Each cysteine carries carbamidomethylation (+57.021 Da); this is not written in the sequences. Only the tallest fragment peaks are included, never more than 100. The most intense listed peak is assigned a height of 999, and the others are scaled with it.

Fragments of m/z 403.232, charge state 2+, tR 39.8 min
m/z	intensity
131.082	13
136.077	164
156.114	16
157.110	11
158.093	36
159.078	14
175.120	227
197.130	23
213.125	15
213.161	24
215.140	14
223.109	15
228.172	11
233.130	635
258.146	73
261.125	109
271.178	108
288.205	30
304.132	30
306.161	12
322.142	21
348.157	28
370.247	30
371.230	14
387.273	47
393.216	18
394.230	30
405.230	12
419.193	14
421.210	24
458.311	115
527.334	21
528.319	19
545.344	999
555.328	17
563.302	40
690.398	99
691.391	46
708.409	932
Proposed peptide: PYSAVLR
Confidence in the match: 0.99
Also possible: none close
Chemical formula: C37H60N10O10
Explained intensity: 94%
Bonds covered: 6 of 6
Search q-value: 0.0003
From protein: 60S ribosomal protein L4 (LOC113508986, A0A7E5X5U8)
Cleavage: one end was not made by the enzyme
Order not shown by the fragments: none
Ions assigned:
545.344	y5
708.409	y6
233.130	a2
175.120	y1
136.077	immonium Y
458.311	y4
261.125	b2
271.178	y2-NH3
690.398	y6-H2O
258.146	internal SAV
387.273	y3
158.093	y1-NH3
370.247	y3-NH3
288.205	y2
304.132	internal YSA-H2O
394.230	parent-H2O²⁺
348.157	b3
213.161	internal VL
421.210	internal YSAV
322.142	internal YSA
527.334	y5-H2O
528.319	y5-NH3
419.193	b4
159.078	internal SA
371.230	internal SAVL
131.082	internal SA-CO
157.110	y1-H2O

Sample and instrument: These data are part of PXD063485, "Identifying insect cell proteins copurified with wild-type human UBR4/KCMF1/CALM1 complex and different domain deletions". Biological source: Trichoplusia ni. Conditions of this sample: strain: High Five cells; material: purified recombinant human UBR4/KCMF1/CALM1 complex with copurified insect proteins; extract: HisTrap affinity and size-exclusion purification. Proteolysis was carried out with trypsin. Fragment spectra were generated by HCD and measured on Orbitrap Exploris 480.